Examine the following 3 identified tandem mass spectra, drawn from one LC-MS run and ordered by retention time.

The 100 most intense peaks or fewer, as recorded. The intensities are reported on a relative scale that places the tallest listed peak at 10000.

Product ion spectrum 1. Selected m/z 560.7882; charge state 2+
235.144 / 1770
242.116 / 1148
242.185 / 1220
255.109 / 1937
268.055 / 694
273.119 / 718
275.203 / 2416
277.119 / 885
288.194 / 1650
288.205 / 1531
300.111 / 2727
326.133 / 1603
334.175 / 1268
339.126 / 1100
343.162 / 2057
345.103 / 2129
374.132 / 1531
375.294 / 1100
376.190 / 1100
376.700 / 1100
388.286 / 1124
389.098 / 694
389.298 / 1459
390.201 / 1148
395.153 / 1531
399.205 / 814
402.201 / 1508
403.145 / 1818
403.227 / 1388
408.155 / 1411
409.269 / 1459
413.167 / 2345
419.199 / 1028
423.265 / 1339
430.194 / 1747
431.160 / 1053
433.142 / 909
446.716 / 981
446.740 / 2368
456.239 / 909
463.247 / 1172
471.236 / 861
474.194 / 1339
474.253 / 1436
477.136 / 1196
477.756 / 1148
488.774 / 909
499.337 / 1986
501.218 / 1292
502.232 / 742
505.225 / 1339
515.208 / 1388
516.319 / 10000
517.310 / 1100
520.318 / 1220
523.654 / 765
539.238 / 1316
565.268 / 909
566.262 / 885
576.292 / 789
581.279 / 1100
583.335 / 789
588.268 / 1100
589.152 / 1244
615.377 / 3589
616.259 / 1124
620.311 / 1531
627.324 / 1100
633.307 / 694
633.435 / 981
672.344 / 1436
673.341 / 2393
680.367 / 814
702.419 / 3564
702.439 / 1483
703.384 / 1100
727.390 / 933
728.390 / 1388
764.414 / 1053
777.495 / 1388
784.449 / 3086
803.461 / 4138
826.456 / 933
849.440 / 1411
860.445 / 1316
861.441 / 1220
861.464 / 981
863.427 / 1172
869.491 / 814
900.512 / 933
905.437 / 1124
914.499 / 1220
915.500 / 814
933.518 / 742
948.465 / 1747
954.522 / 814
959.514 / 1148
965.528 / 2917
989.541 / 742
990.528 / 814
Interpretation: MGETSVLLDR (prob. 99%)
Matched intensity: 18% | Protein's organism: Caulobacter vibrioides | Measured neutral mass: 1119.562 Da | Stretches of unproven order: G2-E3, L8-R10
Annotated peaks: y3 (403.227), y4 (516.319), y5 (615.377), y6 (702.419), y7 (803.461), y9 (989.541), y2-NH3 (273.119), y8-H2O (914.499), y8-H2O iso1 (915.500)

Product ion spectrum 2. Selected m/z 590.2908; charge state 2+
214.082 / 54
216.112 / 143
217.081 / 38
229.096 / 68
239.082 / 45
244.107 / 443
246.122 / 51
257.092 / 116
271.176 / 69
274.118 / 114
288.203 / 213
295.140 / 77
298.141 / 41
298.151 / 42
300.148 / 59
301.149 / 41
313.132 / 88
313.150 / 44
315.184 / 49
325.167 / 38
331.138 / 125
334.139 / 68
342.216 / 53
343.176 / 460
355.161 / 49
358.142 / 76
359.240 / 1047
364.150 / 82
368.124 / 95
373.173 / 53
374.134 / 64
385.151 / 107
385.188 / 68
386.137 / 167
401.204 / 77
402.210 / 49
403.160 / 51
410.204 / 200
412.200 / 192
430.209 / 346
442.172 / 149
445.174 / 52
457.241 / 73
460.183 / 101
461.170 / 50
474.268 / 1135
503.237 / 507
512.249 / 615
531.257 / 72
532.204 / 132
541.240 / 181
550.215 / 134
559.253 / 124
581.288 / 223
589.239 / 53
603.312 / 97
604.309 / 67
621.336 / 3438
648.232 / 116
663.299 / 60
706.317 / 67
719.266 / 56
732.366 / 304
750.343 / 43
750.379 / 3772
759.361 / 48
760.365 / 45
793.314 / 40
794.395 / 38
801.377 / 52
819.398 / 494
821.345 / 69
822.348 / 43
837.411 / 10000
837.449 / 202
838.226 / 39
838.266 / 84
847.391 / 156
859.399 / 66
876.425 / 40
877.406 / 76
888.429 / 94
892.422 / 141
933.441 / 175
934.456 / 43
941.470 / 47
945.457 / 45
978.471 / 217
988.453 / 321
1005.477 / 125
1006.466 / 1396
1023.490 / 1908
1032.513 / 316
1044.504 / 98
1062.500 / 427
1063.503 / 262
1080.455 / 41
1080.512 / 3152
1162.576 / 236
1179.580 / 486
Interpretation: VGWSEFDAIR (prob. 99%)
Matched intensity: 86% | Protein's organism: Caulobacter vibrioides | Measured neutral mass: 1178.567 Da | Stretches of unproven order: none
Annotated peaks: y2 (288.203), y3 (359.240), y4 (474.268), y5 (621.336), y6 (750.379), y7 (837.411), y8 (1023.490), y8++ (512.249), y9 (1080.512), b3 (343.176), b4 (430.209), b5 (559.253), b6 (706.317), b7 (821.345), b9 (1005.477), y2-NH3 (271.176), y3-NH3 (342.216), y4-NH3 (457.241), y6-H2O (732.366), y7-H2O (819.398), y7-H2O++ (410.204), y8-NH3 (1006.466), y9-H2O (1062.500), b3-H2O (325.167), b4-H2O (412.200), b5-H2O (541.240), a3 (315.184), a5 (531.257), p-H2O++ (581.288), p (1179.580), internal GW-CO (216.112), internal SE (217.081), internal GW (244.107), internal WS-CO (246.122), internal WS (274.118), internal GWS-H2O (313.132), internal GWS (331.138), internal FDA (334.139), internal SEF (364.150), internal WSE-H2O (385.151), internal WSE (403.160), internal GWSE (460.183), b7 iso1 (822.348), y9-H2O iso1 (1063.503)

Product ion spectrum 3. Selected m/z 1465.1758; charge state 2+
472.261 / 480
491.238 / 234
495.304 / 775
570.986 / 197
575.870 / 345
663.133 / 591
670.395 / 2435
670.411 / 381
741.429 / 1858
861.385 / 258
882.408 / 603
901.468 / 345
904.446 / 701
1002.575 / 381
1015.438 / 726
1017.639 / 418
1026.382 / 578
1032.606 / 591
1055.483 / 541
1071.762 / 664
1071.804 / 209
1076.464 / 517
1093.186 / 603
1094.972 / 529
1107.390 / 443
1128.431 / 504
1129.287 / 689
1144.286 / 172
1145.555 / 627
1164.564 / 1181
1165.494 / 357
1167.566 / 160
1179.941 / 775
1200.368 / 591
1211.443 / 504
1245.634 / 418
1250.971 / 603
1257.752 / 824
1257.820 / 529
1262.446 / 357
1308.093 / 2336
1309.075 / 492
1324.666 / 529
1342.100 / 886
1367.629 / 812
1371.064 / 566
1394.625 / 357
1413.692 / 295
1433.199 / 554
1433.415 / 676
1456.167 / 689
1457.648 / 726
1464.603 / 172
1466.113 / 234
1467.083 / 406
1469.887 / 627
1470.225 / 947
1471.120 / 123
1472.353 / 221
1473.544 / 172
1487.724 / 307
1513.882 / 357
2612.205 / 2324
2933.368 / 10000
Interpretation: FVAPGVVAC(cam)PM(ox)GYGLDDPNADIYGDTAK (prob. 90%)
Matched intensity: 26% | Protein's organism: Caulobacter vibrioides | Measured neutral mass: 2928.337 Da | Stretches of unproven order: F1-V2, P4-G5, P10-M11, G12-L15, P18-A20, D21-Y23, G24-K28
Annotated peaks: y5 (491.238), y8 (882.408), y11 (1164.564), y13 (1394.625), y20++ (1094.972), y25 (2612.205), y26++ (1342.100), b5 (472.261), b7 (670.395), b8 (741.429), b9 (901.468), b11 (1145.555), p-H2O++ (1456.167)

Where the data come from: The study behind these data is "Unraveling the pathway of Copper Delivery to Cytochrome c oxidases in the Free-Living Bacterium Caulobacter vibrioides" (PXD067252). Taxonomy: Caulobacter vibrioides NA1000. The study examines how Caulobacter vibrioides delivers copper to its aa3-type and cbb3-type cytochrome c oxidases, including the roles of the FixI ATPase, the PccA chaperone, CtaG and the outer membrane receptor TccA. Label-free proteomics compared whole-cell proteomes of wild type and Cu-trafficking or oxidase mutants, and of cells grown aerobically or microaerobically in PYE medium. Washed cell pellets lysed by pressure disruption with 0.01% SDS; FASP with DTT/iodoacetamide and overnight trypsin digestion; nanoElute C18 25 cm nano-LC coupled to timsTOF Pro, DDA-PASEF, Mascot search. Experimental condition: strain: NA1000; material: whole cells. Protein cleavage by trypsin. Acquisition was done on timsTOF Pro.